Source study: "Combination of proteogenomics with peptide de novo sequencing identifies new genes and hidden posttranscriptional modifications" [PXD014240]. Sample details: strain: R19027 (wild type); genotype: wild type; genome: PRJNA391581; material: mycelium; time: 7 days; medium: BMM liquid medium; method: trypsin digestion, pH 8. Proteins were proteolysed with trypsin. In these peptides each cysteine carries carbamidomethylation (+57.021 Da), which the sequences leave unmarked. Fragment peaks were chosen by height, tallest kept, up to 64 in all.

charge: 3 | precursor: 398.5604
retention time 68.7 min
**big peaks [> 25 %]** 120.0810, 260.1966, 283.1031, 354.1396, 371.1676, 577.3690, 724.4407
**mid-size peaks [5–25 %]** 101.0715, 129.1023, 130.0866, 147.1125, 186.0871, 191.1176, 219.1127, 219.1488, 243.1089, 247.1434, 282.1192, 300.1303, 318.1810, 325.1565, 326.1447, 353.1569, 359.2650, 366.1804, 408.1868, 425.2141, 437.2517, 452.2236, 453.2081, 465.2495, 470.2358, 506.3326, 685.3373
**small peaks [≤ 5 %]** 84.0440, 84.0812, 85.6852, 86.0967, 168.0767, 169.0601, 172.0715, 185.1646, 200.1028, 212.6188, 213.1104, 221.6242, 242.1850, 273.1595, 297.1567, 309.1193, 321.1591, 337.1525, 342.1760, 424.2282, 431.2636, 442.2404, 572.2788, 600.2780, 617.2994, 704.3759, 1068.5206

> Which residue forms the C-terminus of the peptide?
K, lysine.

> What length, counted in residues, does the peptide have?
A total of 11 residues.

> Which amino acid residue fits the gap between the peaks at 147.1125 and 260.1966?
The distance between the peaks is 113.0841, which fits the residue mass of leucine or isoleucine (L/I), 113.0841.

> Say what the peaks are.
m/z 147.11: y1
m/z 260.20: y2
m/z 359.27: y3
m/z 506.33: y4
m/z 577.37: y5
m/z 724.44: y6
m/z 186.09: b2
m/z 300.13: b3
m/z 371.17: b4
m/z 470.24: b5
m/z 617.30: b6
m/z 129.10: y1-H2O
m/z 130.09: y1-NH3
m/z 242.19: y2-H2O
m/z 168.08: b2-H2O
m/z 169.06: b2-NH3
m/z 282.12: b3-H2O
m/z 283.10: b3-NH3
m/z 353.16: b4-H2O
m/z 354.14: b4-NH3
m/z 452.22: b5-H2O
m/z 453.21: b5-NH3
m/z 600.28: b6-NH3
m/z 101.07: a1
m/z 442.24: a5
m/z 172.07: int GN
m/z 191.12: int FA-CO
m/z 219.11: int FA
m/z 219.15: int VF-CO
m/z 243.11: int GNA
m/z 247.14: int VF
m/z 318.18: int AVF
m/z 342.18: int GNAV
m/z 366.18: int FAF
m/z 431.26: int AFVL
m/z 465.25: int VFAF
m/z 84.04: imm. Q-NH3
m/z 84.08: imm. K-NH3
m/z 86.10: imm. L/I
m/z 120.08: imm. F

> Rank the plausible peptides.
QGNAVFAFVLK
Assignment confidence: very high

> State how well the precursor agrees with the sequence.
The m/z should be 398.5608 in theory, so the error is -0.9 ppm.

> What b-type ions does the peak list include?
b2, b3, b4, b5 and b6.